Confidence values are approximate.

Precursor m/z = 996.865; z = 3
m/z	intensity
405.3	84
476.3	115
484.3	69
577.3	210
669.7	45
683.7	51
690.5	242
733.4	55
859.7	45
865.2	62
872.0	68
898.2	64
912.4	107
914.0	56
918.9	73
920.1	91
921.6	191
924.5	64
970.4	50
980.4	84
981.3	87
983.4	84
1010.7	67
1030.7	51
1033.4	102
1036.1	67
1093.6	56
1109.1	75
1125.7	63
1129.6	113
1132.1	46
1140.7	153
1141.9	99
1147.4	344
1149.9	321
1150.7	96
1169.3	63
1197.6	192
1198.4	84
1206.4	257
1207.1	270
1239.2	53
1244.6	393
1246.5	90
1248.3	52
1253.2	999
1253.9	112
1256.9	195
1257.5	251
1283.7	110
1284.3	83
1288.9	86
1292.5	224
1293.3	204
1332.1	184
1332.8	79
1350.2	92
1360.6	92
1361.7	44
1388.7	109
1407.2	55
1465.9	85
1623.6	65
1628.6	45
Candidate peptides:
#1 VLISAPAGSDLKTIVYNVNDDILTADDR [high]
Modified residues: none | Chemical formula: C130H214N34O46 | Explained intensity: 65% | Cleavages seen: 20 of 27 | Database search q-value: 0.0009 | Source protein: Glyceraldehyde-3-phosphate dehydrogenase (gapB, F9UM10) | Species: Lactiplantibacillus plantarum | Observed mass: 2987.573 Da | Order not shown by the fragments: V1-L2, P6-A7, S9-L11, T13-V15, D27-R28
Annotation: 405.3 y(3) | 476.3 y(4) | 577.3 y(5) | 690.5 y(6) | 1033.4 y(9) | 1147.4 y(10) | 1246.5 y(11) | 1360.6 y(12) | 918.9 y(16) 2+ | 983.4 y(17) 2+ | 1140.7 y(20) 2+ | 1169.3 y(21) 2+ | 1253.2 y(23) 2+ | 1288.9 y(24) 2+ | 1332.1 y(25) 2+ | 1388.7 y(26) 2+ | 484.3 b(5) | 1465.9 b(15) | 733.4 b(15) 2+ | 872.0 b(17) 2+ | 921.6 b(18) 2+ | 1036.1 b(20) 2+ | 1093.6 b(21) 2+ | 1149.9 b(22) 2+ | 1207.1 b(23) 2+ | 1257.5 b(24) 2+ | 1350.2 b(26) 2+ | 1129.6 y(10)-H2O | 1030.7 y(18)-H2O 2+ | 1248.3 b(24)-H2O 2+ | 1283.7 b(25)-H2O 2+ | 1244.6 y(23)-H2O 2+ or y(23)-NH3 2+ | 1361.7 y(12) isotope

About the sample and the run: The sample was sourced from Lactiplantibacillus plantarum WCFS1. Sample conditions: strain: WCFS1; material: culture supernatant proteins; medium: chemically defined medium; extract: TCA precipitation, SDS-PAGE gel slices; genotype: lgt deletion mutant; fraction: gel slice 5. Proteins were subjected to digestion with trypsin. Setup: LTQ Orbitrap, CID. The fragment scans are low resolution (about ±0.5 m/z).